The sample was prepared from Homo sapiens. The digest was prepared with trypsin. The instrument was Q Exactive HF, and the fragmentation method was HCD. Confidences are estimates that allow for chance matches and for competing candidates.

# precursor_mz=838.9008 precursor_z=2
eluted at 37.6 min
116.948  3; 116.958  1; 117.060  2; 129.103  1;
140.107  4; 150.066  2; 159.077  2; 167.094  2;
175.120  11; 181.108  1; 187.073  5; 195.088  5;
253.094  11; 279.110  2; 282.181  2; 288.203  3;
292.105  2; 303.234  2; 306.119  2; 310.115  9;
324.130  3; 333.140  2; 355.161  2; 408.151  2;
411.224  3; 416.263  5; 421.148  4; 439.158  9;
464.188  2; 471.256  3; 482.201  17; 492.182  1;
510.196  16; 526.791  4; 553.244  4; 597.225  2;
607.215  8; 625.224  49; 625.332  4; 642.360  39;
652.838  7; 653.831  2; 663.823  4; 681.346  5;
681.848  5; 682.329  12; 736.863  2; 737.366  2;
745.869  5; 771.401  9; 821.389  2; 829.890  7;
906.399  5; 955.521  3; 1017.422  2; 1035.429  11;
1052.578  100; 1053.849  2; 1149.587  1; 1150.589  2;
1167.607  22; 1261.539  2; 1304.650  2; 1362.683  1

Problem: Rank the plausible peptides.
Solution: GEEGHDPK[Propionyl]EPEQLR
Certainty: 90%

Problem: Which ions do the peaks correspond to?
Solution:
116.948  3 ?; 116.958  1 ?; 117.060  2 ?; 129.103  1 ?;
140.107  4 ?; 150.066  2 ?; 159.077  2 a2; 167.094  2 int GH-CO;
175.120  11 y1; 181.108  1 ?; 187.073  5 b2; 195.088  5 int GH;
253.094  11 int HD; 279.110  2 ?; 282.181  2 int PK[Propionyl]; 288.203  3 y2;
292.105  2 ?; 303.234  2 ?; 306.119  2 int EGH-H2O; 310.115  9 int GHD;
324.130  3 int EGH; 333.140  2 ?; 355.161  2 int PEQ; 408.151  2 ?;
411.224  3 int PK[Propionyl]E; 416.263  5 y3; 421.148  4 ?; 439.158  9 int EGHD;
464.188  2 ?; 471.256  3 ?; 482.201  17 a5; 492.182  1 b5-H2O;
510.196  16 b5; 526.791  4 y8++; 553.244  4 ?; 597.225  2 a6;
607.215  8 b6-H2O; 625.224  49 b6; 625.332  4 y5-NH3; 642.360  39 y5;
652.838  7 y10++; 653.831  2 ?; 663.823  4 ?; 681.346  5 y11++;
681.848  5 y11++ iso1; 682.329  12 ?; 736.863  2 y12-H2O++; 737.366  2 y12-H2O++ iso1;
745.869  5 y12++; 771.401  9 y6; 821.389  2 ?; 829.890  7 parent-H2O++;
906.399  5 b8; 955.521  3 y7; 1017.422  2 b9-H2O; 1035.429  11 ?;
1052.578  100 y8; 1053.849  2 ?; 1149.587  1 y9-H2O; 1150.589  2 y9-NH3;
1167.607  22 y9; 1261.539  2 b11; 1304.650  2 ?; 1362.683  1 ?

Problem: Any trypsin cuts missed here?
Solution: Zero.

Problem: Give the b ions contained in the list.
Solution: b2, b5, b6, b8 and b11.

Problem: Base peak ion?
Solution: At m/z 1052.578 the ion is y8, which denotes the last 8 residues (PKEPEQLR), charge 1+.

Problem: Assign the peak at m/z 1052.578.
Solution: Peak m/z 1052.578 -> y8: the last 8 residues (PKEPEQLR), charge 1+.